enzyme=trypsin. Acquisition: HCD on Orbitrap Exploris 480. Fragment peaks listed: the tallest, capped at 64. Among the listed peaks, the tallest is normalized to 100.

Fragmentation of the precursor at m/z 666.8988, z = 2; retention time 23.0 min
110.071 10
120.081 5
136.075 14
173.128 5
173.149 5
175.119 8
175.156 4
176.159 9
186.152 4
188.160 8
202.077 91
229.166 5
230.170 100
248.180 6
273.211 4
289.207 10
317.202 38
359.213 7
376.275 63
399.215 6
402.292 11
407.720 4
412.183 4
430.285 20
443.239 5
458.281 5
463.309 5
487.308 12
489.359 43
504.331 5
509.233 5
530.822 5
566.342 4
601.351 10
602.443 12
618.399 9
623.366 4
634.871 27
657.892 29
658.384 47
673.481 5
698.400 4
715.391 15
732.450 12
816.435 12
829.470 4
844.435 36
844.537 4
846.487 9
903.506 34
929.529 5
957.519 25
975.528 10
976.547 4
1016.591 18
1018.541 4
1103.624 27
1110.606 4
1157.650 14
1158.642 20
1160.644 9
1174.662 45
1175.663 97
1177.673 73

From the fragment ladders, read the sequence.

The precursor, m/z 666.8988 with charge state 2+, has neutral mass 1331.783 Da.

y series, C-terminal end first, starting from the mass of water plus a proton (19.018):
y1 376.275: +357.257 = K(+229.16)
y2 489.359: +113.084 = L/I
y3 618.399: +129.040 = E
y4 732.450: +114.051 = N
y5 846.487: +114.037 = N
y6 903.506: +57.019 = G
y7 1016.591: +113.085 = L/I
From: last y ion; to: whole peptide (MH+); difference: 316.20 = S with the terminal +229.16

Starting from a proton (1.007), the b series reads from the N-terminus:
b1 317.202: +316.195 = S with the terminal +229.16
b2 430.285: +113.083 = L/I
b3 487.308: +57.023 = G
b4 601.351: +114.043 = N
b5 715.391: +114.040 = N
b6 844.435: +129.044 = E
b7 957.519: +113.084 = L/I
Final b -> MH+ less water: 357.26 = K(+229.16)

The matched sequence, (+229.16)-SLGNNELK(+229.16), has a theoretical mass of 1331.781 Da. These steps cannot tell L from I.

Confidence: 0.99
Marked peaks: 230.170 cleaved tag; 289.207 a1+; 317.202 b1+; 376.275 y1+; 402.292 a2+; 430.285 b2+; 487.308 b3+; 489.359 y2+; 601.351 b4+; 618.399 y3+; 657.892 prec-H2O++; 658.384 prec-NH3++; 715.391 b5+; 732.450 y4+; 816.435 a6+; 844.435 b6+; 846.487 y5+; 903.506 y6+; 929.529 a7+; 957.519 b7+; 1016.591 y7+